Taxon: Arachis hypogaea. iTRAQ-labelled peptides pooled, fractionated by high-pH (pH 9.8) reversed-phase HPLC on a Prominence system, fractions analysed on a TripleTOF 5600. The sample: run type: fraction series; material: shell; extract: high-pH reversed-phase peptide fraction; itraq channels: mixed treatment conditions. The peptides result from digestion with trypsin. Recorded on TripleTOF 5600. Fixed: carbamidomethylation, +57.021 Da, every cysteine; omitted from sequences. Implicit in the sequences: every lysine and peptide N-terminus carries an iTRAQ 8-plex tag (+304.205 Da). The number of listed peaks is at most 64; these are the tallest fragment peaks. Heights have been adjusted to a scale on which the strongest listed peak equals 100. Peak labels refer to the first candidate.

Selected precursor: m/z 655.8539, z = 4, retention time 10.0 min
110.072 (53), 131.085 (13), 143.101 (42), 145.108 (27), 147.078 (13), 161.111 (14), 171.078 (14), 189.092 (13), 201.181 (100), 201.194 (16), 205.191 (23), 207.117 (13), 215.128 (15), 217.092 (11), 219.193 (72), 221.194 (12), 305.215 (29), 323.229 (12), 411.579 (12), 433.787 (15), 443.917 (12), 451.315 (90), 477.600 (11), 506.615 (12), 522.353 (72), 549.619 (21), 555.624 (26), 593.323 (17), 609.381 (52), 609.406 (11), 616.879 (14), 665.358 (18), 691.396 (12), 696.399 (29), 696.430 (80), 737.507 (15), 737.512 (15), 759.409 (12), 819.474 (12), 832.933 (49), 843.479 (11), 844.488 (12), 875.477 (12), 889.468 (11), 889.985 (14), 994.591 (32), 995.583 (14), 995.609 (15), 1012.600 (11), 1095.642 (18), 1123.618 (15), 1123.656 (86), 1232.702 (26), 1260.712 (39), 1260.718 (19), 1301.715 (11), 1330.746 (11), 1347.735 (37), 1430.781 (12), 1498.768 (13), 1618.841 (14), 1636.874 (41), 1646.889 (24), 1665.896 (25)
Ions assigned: 451.315 y1; 522.353 y2; 609.381 y3; 696.430 y4; 843.479 y5; 737.512 b1; 433.787 b2 2+; 995.609 b3; 1123.656 b4; 1260.718 b5; 1347.735 b6; 832.933 b9 2+; 555.624 b9 3+; 889.468 b10 2+; 593.323 b10 3+; 1330.746 b6-NH3; 1430.781 b7-H2O; 759.409 b8-H2O 2+; 1646.889 b9-H2O; 110.072 imm H; 844.488 y5 iso1
Top candidate: KEEQHSTSELFSSAK (confident, 99%)
Formula: C93[13C]21H186N29[15N]3O37
Mass error: -15.5 ppm
Explained intensity: 44%
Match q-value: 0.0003
Protein: Uncharacterized protein (Ahy_A10g048651, A0A445B5K4)
Location: 9-23
Species: Arachis hypogaea
Stretches of unproven order: T7-E9